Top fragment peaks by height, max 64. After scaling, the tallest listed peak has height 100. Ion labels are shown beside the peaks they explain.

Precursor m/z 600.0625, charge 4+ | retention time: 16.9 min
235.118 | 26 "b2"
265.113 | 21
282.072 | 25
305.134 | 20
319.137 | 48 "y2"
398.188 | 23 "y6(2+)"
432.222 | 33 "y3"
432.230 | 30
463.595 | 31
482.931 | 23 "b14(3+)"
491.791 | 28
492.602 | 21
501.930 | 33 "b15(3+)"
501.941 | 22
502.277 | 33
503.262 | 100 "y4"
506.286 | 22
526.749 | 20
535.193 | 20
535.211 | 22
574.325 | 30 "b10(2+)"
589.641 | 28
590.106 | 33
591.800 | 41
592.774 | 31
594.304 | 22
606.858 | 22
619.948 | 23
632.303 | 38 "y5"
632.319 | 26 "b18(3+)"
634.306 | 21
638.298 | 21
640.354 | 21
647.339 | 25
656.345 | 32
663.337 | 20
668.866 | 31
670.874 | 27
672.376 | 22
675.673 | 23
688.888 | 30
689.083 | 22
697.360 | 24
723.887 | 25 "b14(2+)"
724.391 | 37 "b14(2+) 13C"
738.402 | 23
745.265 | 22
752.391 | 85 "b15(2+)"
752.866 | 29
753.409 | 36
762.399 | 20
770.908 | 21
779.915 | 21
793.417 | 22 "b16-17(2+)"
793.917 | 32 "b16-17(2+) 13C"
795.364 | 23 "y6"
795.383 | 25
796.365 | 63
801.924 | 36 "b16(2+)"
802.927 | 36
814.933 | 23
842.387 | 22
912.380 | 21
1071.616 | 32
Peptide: HPKTKAFVTHGGANGVYEAIYH
Est. probability: 0.90
Alternatives: none close
Calculated monoisotopic mass: 2396.2026 Da; Precursor mass error: +7.6 ppm; Share of listed intensity explained: 34%; Bonds covered: 9 of 21; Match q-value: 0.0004; Precursor neutral mass: 2396.221 Da

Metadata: The specimen is from Mus musculus. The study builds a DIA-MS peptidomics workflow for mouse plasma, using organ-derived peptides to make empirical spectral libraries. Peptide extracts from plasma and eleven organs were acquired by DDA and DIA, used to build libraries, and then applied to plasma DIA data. Sample details: material: liver; extract: endogenous peptide extract. Proteolytic digestion was not part of the sample preparation. The instrument used was timsTOF HT.